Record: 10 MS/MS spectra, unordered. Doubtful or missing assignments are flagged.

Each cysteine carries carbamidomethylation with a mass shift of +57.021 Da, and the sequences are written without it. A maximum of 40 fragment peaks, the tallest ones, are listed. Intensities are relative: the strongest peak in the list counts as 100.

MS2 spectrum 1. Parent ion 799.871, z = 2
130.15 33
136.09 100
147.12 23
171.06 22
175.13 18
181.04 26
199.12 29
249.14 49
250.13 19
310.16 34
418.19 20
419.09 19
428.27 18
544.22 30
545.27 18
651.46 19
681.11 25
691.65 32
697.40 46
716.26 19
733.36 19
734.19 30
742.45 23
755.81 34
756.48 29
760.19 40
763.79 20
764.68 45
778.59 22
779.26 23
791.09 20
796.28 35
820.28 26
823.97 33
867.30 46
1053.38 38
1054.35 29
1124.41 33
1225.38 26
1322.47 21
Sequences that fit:
1. YLPTAWCYYAYK, 99%
Modifications: only the fixed ones
Measured neutral mass: 1597.727 Da
Interpreted peaks:
147.12	y1
249.14	a2
310.16	y2
544.22	y4
791.09	p-H2O(2+)
867.30	y6
1053.38	y7
1054.35	y7 M+1
1124.41	y8
1225.38	y9
1322.47	y10

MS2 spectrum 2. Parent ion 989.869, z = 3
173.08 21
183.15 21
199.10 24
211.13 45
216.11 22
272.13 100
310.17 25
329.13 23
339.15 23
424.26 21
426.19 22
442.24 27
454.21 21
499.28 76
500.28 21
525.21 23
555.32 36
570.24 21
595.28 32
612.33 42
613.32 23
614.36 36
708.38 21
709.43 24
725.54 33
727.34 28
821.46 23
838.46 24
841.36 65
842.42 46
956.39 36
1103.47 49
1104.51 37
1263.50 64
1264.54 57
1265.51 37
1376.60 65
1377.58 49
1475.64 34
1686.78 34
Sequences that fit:
1. IITNLGIISAASQPIVLCFDNLDNIPR, 99%
Modifications: only the fixed ones
Measured neutral mass: 2966.585 Da
Interpreted peaks:
199.10	a2
272.13	y2
310.17	b3-H2O
424.26	b4-H2O
442.24	b4
499.28	y4
500.28	y4 M+1
555.32	b5
595.28	b6-NH3
612.33	b6
613.32	b6 M+1
614.36	y5
708.38	b7-NH3
709.43	y6-H2O
725.54	b7
727.34	y6
821.46	b8-NH3
838.46	b8
841.36	y7
956.39	y8
1103.47	y9
1104.51	y9 M+1
1263.50	y10
1264.54	y10 M+1
1376.60	y11
1377.58	y11 M+1
1475.64	y12

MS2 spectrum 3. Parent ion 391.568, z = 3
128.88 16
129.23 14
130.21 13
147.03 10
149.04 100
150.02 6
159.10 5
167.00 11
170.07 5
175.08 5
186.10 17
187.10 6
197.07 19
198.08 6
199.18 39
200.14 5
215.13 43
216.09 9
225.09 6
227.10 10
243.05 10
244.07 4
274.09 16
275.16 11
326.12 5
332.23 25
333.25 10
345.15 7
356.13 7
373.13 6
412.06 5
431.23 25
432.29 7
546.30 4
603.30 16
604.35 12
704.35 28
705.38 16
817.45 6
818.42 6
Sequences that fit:
1. LIEITGDVGKK, 99%
Modifications: none
Measured neutral mass: 1171.682 Da
Interpreted peaks:
147.03	y1
199.18	a2
227.10	b2
274.09	y5(2+)
275.16	y2
332.23	y3
356.13	b3
431.23	y4
432.29	y4 M+1
546.30	y5
603.30	y6
704.35	y7
705.38	y7 M+1
817.45	y8

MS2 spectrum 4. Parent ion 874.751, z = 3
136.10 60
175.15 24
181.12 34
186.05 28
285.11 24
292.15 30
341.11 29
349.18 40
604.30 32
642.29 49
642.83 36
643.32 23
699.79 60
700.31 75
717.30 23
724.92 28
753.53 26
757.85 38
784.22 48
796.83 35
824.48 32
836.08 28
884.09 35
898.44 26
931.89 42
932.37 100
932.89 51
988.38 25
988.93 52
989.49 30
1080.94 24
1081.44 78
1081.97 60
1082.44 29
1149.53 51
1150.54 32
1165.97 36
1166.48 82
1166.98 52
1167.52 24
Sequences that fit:
1. YQGLGQIYWDDSTFSTRPFNAR, 90%
Modifications: none
Measured neutral mass: 2621.231 Da
Interpreted peaks:
136.10	Imm-Y
175.15	y1
292.15	b2
349.18	b3
604.30	y5
642.29	y11(2+)
700.31	y12(2+)
757.85	y13(2+)
931.89	y15(2+) or b16(2+)
988.93	y16(2+)
1081.44	y18(2+)
1166.48	y20(2+)

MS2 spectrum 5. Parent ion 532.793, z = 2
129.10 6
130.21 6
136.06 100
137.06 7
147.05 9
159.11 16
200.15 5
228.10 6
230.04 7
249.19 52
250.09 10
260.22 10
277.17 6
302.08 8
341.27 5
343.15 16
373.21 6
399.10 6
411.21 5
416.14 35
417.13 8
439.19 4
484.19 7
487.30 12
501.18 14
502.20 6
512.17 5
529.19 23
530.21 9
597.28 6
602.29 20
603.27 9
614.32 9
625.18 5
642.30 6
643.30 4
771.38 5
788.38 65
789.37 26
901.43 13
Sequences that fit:
1. YLWDNLIK, 99%
Modifications: none
Measured neutral mass: 1063.571 Da
Interpreted peaks:
129.10	y1-H2O
147.05	y1
159.11	Imm-W
249.19	a2
260.22	y2
277.17	b2
373.21	y3
487.30	y4
602.29	y5
603.27	y5 M+1
771.38	y6-NH3
788.38	y6
789.37	y6 M+1
901.43	y7

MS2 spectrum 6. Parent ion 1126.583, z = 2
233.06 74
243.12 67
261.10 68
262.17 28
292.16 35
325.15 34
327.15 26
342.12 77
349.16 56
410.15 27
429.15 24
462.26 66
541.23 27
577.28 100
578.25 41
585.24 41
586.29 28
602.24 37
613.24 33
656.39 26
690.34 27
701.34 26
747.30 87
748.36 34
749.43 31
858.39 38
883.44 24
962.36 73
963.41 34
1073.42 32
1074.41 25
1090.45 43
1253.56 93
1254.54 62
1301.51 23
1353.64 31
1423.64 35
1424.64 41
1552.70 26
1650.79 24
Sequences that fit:
1. FLVNQVQAVYQSQGIDISDK, 99%
Modifications: none
Measured neutral mass: 2251.151 Da
Interpreted peaks:
233.06	a2
243.12	b2-H2O
261.10	b2
342.12	b3-H2O
349.16	y3
462.26	y4
577.28	y5
578.25	y5 M+1
585.24	b5-NH3
602.24	b5
690.34	y6
701.34	b6
747.30	y7
748.36	y7 M+1
858.39	y8-NH3
883.44	b8-NH3
962.36	y9
963.41	y9 M+1
1090.45	y10
1253.56	y11
1254.54	y11 M+1
1423.64	y13
1650.79	y15

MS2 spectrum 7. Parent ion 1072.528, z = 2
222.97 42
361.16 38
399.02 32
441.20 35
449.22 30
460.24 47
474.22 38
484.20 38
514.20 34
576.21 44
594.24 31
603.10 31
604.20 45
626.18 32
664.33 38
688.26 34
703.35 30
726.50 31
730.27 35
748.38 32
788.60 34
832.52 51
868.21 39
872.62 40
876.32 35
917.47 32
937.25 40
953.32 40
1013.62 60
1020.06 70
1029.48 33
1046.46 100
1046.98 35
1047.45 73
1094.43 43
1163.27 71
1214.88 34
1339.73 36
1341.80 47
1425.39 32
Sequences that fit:
1. YSQQSFPM[Oxidation]IPYAQAALQGK, 60%
2. another sequence or form, 40%
Measured neutral mass: 2143.041 Da
Interpreted peaks:
222.97	a2
361.16	b3-H2O
576.21	b5-H2O
594.24	b5
1046.46	y10

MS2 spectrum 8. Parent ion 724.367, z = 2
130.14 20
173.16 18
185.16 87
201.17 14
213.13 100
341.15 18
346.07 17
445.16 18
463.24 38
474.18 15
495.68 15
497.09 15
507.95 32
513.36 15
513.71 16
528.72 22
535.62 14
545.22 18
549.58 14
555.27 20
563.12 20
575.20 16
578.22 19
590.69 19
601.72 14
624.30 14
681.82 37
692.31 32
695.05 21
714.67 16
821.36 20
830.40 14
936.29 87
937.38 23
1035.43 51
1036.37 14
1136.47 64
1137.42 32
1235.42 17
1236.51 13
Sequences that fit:
1. VLVTVDENDSTQK, 99%
Modifications: none
Measured neutral mass: 1446.719 Da
Interpreted peaks:
130.14	y1-NH3
185.16	a2
213.13	b2
445.16	y4-H2O
463.24	y4
578.22	y5
692.31	y6
821.36	y7
936.29	y8
937.38	y8 M+1
1035.43	y9
1036.37	y9 M+1
1136.47	y10
1137.42	y10 M+1
1235.42	y11
1236.51	y11 M+1

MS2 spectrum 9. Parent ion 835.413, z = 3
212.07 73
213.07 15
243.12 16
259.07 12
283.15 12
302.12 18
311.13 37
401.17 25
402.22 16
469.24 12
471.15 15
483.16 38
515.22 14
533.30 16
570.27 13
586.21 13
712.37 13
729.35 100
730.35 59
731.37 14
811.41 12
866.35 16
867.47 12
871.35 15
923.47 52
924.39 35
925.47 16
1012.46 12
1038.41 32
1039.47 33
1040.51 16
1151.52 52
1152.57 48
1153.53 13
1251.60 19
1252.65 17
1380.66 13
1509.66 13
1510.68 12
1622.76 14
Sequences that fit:
1. GDPNVWDVLEEVIDGHPVMLNR, 90%
Modifications: none
Measured neutral mass: 2503.217 Da
Interpreted peaks:
402.22	y3
483.16	b5
515.22	y4-H2O
533.30	y4
712.37	y6-NH3
729.35	y6
730.35	y6 M+1
811.41	y14(2+)
866.35	y7 or b8-NH3
923.47	y8
924.39	y8 M+1
1038.41	y9
1151.52	y10

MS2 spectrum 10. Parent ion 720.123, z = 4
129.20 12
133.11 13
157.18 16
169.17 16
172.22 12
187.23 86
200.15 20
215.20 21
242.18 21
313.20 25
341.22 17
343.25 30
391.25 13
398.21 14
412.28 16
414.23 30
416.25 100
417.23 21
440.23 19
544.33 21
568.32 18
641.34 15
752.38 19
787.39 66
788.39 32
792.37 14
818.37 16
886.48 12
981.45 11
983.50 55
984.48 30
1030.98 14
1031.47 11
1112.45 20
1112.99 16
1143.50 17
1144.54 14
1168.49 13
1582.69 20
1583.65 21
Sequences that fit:
1. TLQAIQYVQIHPNEVCPVGWKPGDK, 99%
Modifications: only the fixed ones
Measured neutral mass: 2876.463 Da
Interpreted peaks:
172.22	b3(2+)
187.23	a2
215.20	b2
343.25	b3
398.21	y4-H2O
414.23	b4
416.25	y4
417.23	y4 M+1
544.33	y5
787.39	y7
788.39	y7 M+1
792.37	y14(2+)
818.37	b7 or b14(2+)
886.48	y8
981.45	y17(2+)
983.50	y9
984.48	y9 M+1
1030.98	y18(2+)
1112.45	y19(2+)
1143.50	y10
1144.54	y10 M+1
1582.69	y14
1583.65	y14 M+1

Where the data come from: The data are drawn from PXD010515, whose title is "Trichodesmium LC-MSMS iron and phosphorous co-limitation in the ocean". Sample source (organism): Trichodesmium erythraeum IMS101. Recorded for this sample: strain: IMS101. Digestion protease: trypsin. The spectra were recorded on Orbitrap Fusion. Fragment m/z values are accurate only to about 0.5.